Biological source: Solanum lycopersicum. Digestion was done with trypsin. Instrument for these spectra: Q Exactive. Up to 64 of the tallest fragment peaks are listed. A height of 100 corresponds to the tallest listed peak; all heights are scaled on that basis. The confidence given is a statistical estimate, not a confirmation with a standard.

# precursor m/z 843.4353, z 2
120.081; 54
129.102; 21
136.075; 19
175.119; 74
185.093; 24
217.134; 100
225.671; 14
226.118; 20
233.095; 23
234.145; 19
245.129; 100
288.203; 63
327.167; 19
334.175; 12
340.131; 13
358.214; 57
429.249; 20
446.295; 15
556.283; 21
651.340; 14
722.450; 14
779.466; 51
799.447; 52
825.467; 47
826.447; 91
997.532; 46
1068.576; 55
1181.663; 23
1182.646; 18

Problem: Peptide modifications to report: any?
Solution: No, nothing to report.

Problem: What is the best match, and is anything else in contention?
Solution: EMPFIASMGIYVISK (confidence 99%)

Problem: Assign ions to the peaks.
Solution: 120.081 (Imm-F), 129.102 (y1-H2O), 136.075 (Imm-Y), 233.095 (a2), 234.145 (y2), 334.175 (int(GIY)), 340.131 (b3-H2O), 358.214 (int(PFI)), 429.249 (int(PFIA)), 446.295 (y4), 722.450 (y6), 779.466 (y7), 997.532 (y9), 1068.576 (y10), 1181.663 (y11)

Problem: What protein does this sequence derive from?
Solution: Glucose-1-phosphate adenylyltransferase small subunit, chloroplastic (Q42882), residues 293 to 307; it is shared, with other genes numbering 1.